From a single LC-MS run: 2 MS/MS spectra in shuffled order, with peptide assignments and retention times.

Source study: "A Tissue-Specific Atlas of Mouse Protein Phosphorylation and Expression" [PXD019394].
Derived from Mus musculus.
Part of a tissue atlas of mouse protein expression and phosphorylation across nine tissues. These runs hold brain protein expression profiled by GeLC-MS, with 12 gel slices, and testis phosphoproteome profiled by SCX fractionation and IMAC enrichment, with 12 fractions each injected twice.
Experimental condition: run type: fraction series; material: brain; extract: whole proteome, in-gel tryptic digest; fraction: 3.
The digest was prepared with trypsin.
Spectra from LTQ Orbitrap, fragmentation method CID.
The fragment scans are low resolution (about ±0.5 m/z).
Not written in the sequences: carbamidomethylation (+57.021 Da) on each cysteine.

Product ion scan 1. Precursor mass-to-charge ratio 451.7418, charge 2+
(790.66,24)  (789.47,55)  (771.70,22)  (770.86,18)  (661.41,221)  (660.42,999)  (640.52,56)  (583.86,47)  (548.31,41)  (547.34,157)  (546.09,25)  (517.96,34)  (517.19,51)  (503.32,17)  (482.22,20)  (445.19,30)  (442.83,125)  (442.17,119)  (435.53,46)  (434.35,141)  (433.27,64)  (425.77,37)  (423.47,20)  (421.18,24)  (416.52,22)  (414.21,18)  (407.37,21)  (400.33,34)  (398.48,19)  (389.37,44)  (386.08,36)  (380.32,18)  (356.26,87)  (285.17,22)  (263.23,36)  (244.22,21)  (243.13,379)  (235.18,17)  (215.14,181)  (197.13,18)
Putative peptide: LELFHPF
Confidence: 0.99
Close rivals: -
Peak annotations: 215.14 [a2] | 243.13 [b2] | 263.23 [y2] | 356.26 [b3] | 400.33 [y3] | 442.83 [precursor-H2O^2] | 503.32 [b4] | 547.34 [y4] | 548.31 [y4+i] | 640.52 [b5] | 660.42 [y5] | 661.41 [y5+i] | 789.47 [y6] | 790.66 [y6+i]
RT (min): 67.3

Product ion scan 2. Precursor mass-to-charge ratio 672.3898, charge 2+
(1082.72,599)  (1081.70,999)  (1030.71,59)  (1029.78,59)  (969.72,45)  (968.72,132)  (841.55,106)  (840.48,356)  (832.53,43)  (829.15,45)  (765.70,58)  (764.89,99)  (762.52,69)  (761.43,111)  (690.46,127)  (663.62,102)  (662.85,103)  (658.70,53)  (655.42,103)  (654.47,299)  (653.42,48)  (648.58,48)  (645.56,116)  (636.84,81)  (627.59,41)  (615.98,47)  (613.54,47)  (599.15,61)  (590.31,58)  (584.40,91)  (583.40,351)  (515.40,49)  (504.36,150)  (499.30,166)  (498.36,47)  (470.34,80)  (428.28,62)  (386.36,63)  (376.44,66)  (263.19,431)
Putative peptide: LKDLIAWQIPF
Confidence: 0.99
Close rivals: -
Peak annotations: 263.19 [y2] | 376.44 [y3] | 470.34 [b4] | 504.36 [y4] | 583.40 [b5] | 584.40 [b5+i] | 615.98 [y10^2] | 654.47 [b6] | 655.42 [b6+i] | 690.46 [y5] | 761.43 [y6] | 762.52 [y6+i] | 840.48 [b7] | 841.55 [b7+i] | 968.72 [b8] | 969.72 [b8+i] | 1081.70 [b9] | 1082.72 [b9+i]
RT (min): 82.2